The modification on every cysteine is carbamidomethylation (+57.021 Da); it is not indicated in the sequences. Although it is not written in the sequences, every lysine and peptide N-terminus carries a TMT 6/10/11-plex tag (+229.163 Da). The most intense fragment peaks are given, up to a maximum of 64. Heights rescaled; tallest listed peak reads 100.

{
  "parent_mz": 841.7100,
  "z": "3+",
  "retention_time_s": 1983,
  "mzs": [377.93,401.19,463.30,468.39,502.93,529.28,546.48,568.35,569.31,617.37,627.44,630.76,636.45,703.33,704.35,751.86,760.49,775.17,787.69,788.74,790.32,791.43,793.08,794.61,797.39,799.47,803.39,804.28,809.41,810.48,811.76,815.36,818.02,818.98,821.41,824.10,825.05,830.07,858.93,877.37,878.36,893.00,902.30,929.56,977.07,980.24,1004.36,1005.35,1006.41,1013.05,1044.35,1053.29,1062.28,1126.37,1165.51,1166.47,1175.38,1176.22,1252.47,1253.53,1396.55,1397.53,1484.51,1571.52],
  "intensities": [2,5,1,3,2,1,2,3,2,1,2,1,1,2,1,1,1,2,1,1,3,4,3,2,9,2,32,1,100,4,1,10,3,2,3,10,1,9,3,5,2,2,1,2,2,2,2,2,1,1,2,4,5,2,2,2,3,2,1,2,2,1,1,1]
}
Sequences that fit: {"LRS(ph)WTSSGSSCQSSSSQPER": 0.30, "LRSWTSS(ph)GSSCQSSSSQPER": 0.25, "LRSWTS(ph)SGSSCQSSSSQPER": 0.20, "LRSWTSSGS(ph)SCQSSSSQPER": 0.10}
Protein: Microtubule-associated serine/threonine-protein kinase 3 (MAST3, O60307)
Location: 752-771
Observed mass: 2522.108 Da
Fragment annotation under the best match: 401.19 y_3 | 703.33 y_6 | 790.32 y_7 | 877.37 y_8 | 824.10 b_12++ | 1062.28 b_17++ | 1175.38 b_19++ | 568.35 b_3-H3PO4 | 377.93 b_4-H3PO4++ | 815.36 b_12-NH3++ or b_12-H2O++ | 809.41 prec-H3PO4+++ | 878.36 y_8 iso1

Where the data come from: The biological source of the sample is Homo sapiens. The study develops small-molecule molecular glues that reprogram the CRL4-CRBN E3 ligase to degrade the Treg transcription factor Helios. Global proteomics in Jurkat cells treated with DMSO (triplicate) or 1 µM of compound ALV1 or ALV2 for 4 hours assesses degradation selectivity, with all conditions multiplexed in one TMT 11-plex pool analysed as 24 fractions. The digest was prepared with trypsin. Instrument: Orbitrap Fusion Lumos; fragmentation: CID. Fragment tolerance: 0.5 m/z.